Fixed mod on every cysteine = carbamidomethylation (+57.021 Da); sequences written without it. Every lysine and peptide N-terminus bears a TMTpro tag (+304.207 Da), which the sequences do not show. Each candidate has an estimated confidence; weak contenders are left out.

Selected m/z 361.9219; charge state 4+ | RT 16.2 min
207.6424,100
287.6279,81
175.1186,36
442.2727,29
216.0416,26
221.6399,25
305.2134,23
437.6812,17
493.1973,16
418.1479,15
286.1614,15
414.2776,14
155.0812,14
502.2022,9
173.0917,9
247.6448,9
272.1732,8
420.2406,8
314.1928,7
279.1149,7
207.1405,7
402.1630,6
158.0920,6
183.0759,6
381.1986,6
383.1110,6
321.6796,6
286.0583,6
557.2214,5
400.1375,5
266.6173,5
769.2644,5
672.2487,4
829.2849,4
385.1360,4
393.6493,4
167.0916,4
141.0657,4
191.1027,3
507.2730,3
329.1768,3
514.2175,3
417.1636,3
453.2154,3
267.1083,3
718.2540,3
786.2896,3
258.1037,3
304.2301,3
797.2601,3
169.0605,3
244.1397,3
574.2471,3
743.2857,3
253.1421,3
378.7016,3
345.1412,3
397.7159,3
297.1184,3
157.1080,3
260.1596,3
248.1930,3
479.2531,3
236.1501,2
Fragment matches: 157.1080: y1-H2O, 158.0920: y1-NH3, 175.1186: y1, 216.0416: immonium Y(ph), 221.6399: b1 2+, 279.1149: y3-NH3 2+, 286.1614: b2 2+, 287.6279: y3 2+, 305.2134: whole tag, 314.1928: y2-NH3, 321.6796: b3 2+, 345.1412: y4 2+, 378.7016: b4 2+, 393.6493: y5-NH3 2+, 400.1375: internal Y(+79.97)R, 402.1630: y5 2+, 414.2776: a1, 437.6812: y6 2+, 442.2727: b1, 493.1973: y7-H2O 2+, 502.2022: y7 2+, 557.2214: y3-NH3, 574.2471: y3, 672.2487: y4-NH3, 786.2896: y5-NH3
Hits:
1. HEANDY(+79.97)RR - 0.99
Modified residues: phosphorylation on Y6
Precursor error: +0.3 ppm
Share of listed intensity explained: 56%
Source protein: Glial fibrillary acidic protein (GFAP, P14136)
Residues: 280-287
Observed mass: 1443.658 Da

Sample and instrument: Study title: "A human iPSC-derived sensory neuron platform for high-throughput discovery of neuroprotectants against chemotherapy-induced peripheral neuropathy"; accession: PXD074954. This sample is of Homo sapiens origin. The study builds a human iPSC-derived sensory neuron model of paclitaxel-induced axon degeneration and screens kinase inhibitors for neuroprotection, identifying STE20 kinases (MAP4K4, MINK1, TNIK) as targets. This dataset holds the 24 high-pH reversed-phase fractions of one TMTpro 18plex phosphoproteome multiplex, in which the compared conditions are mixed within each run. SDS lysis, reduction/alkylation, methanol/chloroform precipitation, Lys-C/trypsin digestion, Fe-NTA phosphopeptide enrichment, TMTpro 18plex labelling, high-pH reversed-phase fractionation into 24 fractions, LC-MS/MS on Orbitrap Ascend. Sample conditions: run type: fraction series; extract: Fe-NTA phosphopeptide enrichment; fraction: 7. Enzyme used for proteolysis: trypsin. Measured on Orbitrap Ascend (HCD).